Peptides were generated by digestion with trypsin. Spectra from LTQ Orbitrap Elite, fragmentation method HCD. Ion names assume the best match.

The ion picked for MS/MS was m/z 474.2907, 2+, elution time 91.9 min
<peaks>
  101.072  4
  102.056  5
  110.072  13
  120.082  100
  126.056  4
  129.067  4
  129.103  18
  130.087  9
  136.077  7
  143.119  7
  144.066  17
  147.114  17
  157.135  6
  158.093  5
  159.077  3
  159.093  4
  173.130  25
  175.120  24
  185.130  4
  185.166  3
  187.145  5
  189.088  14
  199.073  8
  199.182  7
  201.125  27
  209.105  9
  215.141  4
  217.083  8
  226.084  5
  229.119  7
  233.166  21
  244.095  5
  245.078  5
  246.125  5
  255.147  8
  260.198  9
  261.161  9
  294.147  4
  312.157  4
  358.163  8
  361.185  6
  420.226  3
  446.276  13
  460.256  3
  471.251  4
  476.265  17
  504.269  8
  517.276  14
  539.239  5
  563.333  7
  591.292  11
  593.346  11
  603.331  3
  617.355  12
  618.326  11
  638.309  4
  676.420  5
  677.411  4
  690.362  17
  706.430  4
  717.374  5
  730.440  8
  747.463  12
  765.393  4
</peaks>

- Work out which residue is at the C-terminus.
  It is arginine (R).

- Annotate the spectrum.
  101.072 imm Q; 120.082 imm F; 158.093 y1-17; 173.130 a2; 175.120 y1; 201.125 b2; 460.256 int. AIQF; 563.333 y4; 676.420 y5; 747.463 y6

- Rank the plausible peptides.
  SLAIQFIR - 98%

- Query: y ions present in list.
  y1, y4, y5 and y6.